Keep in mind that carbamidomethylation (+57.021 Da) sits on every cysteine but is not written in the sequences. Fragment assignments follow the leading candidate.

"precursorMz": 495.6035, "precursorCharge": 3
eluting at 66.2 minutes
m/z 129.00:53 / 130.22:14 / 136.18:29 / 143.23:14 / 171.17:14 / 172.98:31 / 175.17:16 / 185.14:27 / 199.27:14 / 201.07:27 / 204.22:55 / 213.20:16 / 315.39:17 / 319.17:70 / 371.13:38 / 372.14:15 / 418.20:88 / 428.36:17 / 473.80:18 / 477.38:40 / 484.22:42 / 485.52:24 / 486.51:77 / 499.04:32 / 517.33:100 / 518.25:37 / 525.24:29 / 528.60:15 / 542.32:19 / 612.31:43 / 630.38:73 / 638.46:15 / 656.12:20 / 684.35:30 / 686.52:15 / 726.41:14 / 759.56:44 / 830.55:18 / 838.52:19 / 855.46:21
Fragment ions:
ion	m/z
y2 +GK	204.22
y3 +D	319.17
y4 +V	418.20
y5 +V	517.33
y6 +I	630.38
y7 +E	759.56
y8 +A	830.55
b5	542.32
b7 +IA	726.41
b8 +E	855.46
b8²⁺	428.36
b5-NH3 or b10-H2O²⁺	525.24
y5 iso1	518.25
Putative IDs:
- K[Carbamyl]PDSAIAEIVVDGK	outside chance
- [Carbamyl]-KPDSAIAEIVVDGK	outside chance
Observed mass: 1483.789 Da

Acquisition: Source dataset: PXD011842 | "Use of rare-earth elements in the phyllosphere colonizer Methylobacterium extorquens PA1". Sample: Methylorubrum extorquens PA1. Sample details: strain: PA1; material: bacterial cells. Digestion protease: trypsin. Instrument: Orbitrap Fusion, HCD. Fragments were measured at unit resolution, so match them within 0.5 m/z.